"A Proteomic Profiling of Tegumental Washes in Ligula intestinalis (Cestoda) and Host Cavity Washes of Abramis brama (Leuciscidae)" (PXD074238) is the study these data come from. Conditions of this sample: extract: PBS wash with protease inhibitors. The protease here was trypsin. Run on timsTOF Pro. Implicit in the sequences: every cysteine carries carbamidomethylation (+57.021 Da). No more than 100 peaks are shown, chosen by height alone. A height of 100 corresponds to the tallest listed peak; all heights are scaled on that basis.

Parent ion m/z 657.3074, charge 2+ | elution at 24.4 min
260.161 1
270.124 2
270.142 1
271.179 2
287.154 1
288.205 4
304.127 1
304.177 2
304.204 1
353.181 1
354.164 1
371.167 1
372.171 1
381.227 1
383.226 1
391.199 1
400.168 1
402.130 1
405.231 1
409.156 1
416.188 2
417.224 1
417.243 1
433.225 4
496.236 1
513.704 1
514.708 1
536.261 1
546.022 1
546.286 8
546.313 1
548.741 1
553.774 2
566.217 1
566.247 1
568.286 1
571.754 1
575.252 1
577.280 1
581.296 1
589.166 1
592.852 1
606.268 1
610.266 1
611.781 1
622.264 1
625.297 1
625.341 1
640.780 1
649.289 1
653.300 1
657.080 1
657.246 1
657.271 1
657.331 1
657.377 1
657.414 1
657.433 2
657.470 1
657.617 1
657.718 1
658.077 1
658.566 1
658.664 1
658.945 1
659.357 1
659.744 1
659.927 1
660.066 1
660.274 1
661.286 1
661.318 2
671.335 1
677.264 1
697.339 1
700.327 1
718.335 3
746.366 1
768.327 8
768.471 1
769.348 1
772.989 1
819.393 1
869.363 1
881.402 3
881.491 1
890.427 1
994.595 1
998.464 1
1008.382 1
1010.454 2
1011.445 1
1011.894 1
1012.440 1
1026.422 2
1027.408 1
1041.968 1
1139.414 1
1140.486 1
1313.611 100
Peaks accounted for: 288.205 -> y2, 417.243 -> y3, 546.286 -> y4, 661.318 -> y5, 718.335 -> y6, 881.402 -> y7, 1010.454 -> y8, 304.177 -> b2, 433.225 -> b3, 653.300 -> b5, 768.327 -> b6, 1026.422 -> b8, 513.704 -> b8^2+, 271.179 -> y2-NH3, 700.327 -> y6-H2O, 575.252 -> y9-NH3^2+, 287.154 -> b2-NH3, 416.188 -> b3-NH3, 405.231 -> a3, 1313.611 -> prec
Sequence: FREYGDEELR (firm, 99%)
Molecular formula: C57H84N16O20
Intensity explained: 72%
Backbone bonds with an ion: 7 of 9
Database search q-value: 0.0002